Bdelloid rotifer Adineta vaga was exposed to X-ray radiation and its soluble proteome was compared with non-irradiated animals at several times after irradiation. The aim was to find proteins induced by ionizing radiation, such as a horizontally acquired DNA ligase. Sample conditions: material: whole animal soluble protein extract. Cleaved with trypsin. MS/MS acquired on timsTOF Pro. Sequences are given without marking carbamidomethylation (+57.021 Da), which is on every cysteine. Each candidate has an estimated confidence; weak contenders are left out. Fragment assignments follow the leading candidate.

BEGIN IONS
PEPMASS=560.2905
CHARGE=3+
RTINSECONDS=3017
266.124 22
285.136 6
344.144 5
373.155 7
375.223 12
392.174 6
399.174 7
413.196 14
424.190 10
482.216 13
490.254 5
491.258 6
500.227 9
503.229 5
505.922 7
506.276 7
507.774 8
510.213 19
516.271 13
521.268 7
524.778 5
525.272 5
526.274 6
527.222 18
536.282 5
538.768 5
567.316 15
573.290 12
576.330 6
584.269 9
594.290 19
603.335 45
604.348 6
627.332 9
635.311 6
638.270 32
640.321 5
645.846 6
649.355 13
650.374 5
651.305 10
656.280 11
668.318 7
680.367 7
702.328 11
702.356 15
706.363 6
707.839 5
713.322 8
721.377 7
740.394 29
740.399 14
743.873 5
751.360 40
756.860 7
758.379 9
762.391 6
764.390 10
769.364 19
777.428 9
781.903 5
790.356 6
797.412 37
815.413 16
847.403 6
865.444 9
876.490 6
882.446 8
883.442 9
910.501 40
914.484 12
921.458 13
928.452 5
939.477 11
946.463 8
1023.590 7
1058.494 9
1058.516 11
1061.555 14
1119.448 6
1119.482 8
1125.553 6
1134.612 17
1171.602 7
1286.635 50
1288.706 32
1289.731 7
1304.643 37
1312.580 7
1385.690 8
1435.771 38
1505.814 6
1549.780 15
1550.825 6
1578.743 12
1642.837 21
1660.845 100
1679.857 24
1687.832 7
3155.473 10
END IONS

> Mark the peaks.
int(HQ) = 266.12, int(FH) = 285.14, int(DVE) = 344.14, b3-H2O = 373.16, y3 = 375.22, int(FHQ) = 413.20, y4 = 490.25, b4-H2O = 510.21, int(FHQL) = 526.27, b9++ = 538.77, y10-H2O++ = 567.32, y10++ = 576.33, y5 = 603.34, b5-H2O = 638.27, b5 = 656.28, b12++ = 702.36, y6 = 740.39, b6-H2O = 751.36, b6 = 769.36, y7 = 797.41, b7 = 882.45, y8 = 910.50, b8-H2O = 921.46, b8 = 939.48, y9 = 1023.59, b9-H2O = 1058.52, y10-NH3 = 1134.61, b10-H2O = 1171.60, b11-H2O = 1286.64, y11 = 1288.71, b11 = 1304.64, b12-H2O = 1385.69, y12 = 1435.77

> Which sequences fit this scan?
ENFHQLLGHLDVEK, 99%

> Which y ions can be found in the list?
y3, y4, y5, y6, y7, y8, y9, y10, y11 and y12.